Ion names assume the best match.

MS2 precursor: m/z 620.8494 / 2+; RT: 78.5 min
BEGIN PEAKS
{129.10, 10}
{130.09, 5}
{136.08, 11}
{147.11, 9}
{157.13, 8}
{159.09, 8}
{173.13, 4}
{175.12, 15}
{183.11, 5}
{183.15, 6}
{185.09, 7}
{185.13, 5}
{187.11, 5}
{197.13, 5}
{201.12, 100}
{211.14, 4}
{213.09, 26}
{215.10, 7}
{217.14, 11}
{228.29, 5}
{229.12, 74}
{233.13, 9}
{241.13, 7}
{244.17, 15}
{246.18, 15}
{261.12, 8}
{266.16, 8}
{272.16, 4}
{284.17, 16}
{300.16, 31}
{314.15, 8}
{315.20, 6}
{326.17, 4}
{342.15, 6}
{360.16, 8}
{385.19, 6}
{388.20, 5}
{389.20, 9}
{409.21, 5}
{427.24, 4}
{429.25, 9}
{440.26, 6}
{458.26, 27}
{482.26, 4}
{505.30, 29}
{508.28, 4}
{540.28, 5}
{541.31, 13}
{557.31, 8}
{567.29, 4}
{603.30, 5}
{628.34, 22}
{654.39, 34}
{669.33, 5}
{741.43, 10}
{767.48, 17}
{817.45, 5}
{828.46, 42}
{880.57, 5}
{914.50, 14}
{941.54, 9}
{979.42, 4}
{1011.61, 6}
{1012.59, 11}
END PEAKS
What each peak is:
a2 201.12
b2 229.12
y8 828.46
b3 300.16
y6 628.34
y2 244.17
y10 1012.59
y1-H2O 129.10
y7 741.43
y4 429.25
y9 941.54
y1 147.11
internal AQN 314.15
internal IA-CO 157.13
y5 557.31
y3 315.20
internal AQNA 385.19
y1-NH3 130.09
internal IA 185.13
y5-NH3 540.28
a3 272.16
b5-H2O 482.26
ID: DIALSIAQNAPK
Probability correct: 0.99
Other contenders: n/a
PTMs: none
Formula: C54H93N15O18
Precursor error: +1.6 ppm
Bonds covered: 10 of 11
Measured neutral mass: 1239.684 Da
Order not fixed by the main ion series: D1-I2
Probable co-eluting peptide: EVMILITGVHK (2+, m/z 620.36): y2 284.17, b3 360.16, y4 440.26, y5 541.31, y7 767.48, y8 880.57, y9 1011.61

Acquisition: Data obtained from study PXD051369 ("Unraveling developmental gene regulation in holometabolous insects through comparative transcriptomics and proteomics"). Organism of origin: Bombyx mori. Conditions of this sample: material: whole animal; time: pupa, day 3 post-pupation; stage: pupa. Enzyme: trypsin. The mass spectrometer used was Orbitrap Exploris 480, with HCD as the fragmentation method.